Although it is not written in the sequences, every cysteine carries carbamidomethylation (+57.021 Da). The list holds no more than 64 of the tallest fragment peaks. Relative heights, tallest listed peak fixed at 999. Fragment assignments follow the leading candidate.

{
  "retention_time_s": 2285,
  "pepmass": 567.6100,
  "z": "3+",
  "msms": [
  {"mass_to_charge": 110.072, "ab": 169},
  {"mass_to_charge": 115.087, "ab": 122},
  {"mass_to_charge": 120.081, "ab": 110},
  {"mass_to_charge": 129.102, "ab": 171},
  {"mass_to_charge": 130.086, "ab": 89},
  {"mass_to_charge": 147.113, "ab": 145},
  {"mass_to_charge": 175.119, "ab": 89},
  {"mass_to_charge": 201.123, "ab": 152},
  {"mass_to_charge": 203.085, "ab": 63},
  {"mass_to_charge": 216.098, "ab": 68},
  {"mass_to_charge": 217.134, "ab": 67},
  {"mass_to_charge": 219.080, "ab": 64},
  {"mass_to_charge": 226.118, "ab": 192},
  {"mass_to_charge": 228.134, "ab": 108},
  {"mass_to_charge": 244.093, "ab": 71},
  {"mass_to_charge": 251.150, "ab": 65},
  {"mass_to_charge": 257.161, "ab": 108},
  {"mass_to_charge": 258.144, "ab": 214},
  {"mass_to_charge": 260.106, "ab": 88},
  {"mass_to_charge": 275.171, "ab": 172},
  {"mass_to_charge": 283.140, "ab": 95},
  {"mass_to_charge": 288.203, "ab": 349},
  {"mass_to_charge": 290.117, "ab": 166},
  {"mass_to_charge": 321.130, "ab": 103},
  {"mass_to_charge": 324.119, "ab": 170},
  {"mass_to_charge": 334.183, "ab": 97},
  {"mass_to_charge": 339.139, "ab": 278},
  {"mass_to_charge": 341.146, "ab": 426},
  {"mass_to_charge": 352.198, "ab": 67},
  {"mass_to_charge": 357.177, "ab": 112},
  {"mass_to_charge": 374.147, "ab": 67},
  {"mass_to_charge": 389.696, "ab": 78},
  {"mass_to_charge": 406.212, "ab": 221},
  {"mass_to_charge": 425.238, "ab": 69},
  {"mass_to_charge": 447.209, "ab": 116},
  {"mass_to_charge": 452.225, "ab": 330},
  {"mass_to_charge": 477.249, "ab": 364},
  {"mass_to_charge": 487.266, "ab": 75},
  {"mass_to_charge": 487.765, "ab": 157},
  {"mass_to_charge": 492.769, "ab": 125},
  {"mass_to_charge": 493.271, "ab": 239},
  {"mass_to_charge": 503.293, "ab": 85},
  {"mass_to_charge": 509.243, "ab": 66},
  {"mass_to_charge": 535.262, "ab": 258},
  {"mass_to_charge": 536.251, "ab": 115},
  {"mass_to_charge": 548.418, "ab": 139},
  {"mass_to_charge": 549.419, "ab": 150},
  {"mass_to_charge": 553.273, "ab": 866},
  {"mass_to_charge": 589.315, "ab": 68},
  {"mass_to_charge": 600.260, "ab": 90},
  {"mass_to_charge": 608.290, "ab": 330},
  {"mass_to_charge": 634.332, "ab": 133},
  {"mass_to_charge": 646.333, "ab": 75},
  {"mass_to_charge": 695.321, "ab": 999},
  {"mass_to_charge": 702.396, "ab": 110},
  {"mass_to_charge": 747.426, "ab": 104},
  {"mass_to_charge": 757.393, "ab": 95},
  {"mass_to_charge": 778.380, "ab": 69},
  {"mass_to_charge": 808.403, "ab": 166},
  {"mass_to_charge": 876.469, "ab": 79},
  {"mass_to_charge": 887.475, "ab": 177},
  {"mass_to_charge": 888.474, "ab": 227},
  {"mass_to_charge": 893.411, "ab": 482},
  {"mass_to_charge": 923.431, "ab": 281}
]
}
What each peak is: 147.113: y1 +K, 275.171: y2 +Q, 406.212: y3 +M, 477.249: y4 +A, 608.290: y5 +M, 695.321: y6 +S, 808.403: y7 +L, 923.431: y8 +D, 339.139: b3 +NSH, 452.225: b4 +I, 553.273: b5 +T, 778.380: b7 +PQ, 389.696: b7^2, 893.411: b8 +D, 447.209: b8^2, 129.102: y1-H2O, 130.086: y1-NH3, 257.161: y2-H2O, 258.144: y2-NH3, 321.130: b3-H2O, 535.262: b5-H2O, 536.251: b5-NH3, 201.123: internal LS, 203.085: internal MA, 216.098: internal QD-CO, 219.080: internal SM, 226.118: internal PQ, 244.093: internal QD, 251.150: internal HI, 260.106: internal MQ, 290.117: internal SMA, 341.146: internal PQD, 352.198: internal HIT, 357.177: internal QDL, 110.072: Imm-H
Peptide: NSHITPQDLSMAMQK
Assignment confidence: almost certain, 99%
Backbone bonds with an ion: 11 of 14; Protein match: Nucleoporin p58/p45 (NUP58, Q9BVL2); Taxon: Homo sapiens; Precursor neutral mass: 1699.808 Da; Order not shown by the fragments: N1-H3, P6-Q7

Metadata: Organism of origin: Homo sapiens. Fragmentation technique: HCD.